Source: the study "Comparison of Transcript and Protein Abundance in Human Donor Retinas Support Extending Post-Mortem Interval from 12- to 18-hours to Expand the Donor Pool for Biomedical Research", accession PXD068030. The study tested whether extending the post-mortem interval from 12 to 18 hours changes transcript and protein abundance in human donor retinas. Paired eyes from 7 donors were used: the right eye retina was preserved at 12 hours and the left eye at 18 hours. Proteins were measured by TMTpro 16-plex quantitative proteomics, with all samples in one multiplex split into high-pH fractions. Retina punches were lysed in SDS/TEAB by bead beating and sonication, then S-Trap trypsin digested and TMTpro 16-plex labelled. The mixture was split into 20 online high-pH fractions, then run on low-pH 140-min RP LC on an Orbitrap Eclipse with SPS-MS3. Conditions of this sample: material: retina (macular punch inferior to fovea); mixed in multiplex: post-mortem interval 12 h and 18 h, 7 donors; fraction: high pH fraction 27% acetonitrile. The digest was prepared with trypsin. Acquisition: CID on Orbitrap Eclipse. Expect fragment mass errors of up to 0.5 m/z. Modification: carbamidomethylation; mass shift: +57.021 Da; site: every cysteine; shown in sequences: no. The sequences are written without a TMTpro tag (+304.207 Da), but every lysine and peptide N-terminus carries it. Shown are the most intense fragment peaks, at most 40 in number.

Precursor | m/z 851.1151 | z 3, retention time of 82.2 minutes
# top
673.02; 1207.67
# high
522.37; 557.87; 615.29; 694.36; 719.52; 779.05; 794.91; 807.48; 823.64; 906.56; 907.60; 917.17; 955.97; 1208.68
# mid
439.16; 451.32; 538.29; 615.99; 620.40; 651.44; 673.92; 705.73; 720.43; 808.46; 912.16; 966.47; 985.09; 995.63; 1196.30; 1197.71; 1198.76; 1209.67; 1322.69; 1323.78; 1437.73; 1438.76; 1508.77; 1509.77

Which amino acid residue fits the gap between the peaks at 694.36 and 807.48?
It works out to 113.12, which fits leucine or isoleucine (L/I) (residue mass 113.08).

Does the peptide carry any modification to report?
No, there is none to report.

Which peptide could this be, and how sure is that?
NFQIVHADDPDYIVLQFGR (confidence 0.99)

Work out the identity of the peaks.
522.37: b6++; 538.29: a2; 557.87: b7++; 615.29: b8++; 620.40: y5; 673.02: b9++; 694.36: b3; 719.52: y6 or y12++; 779.05: b11++; 807.48: b4; 808.46: b4 isotope; 823.64: y14++; 906.56: b5; 907.60: b5 isotope; 917.17: b13++; 966.47: b14++; 995.63: y8; 1207.67: y10; 1208.68: y10 isotope; 1322.69: y11; 1323.78: y11 isotope; 1437.73: y12; 1438.76: y12 isotope; 1508.77: y13; 1509.77: y13 isotope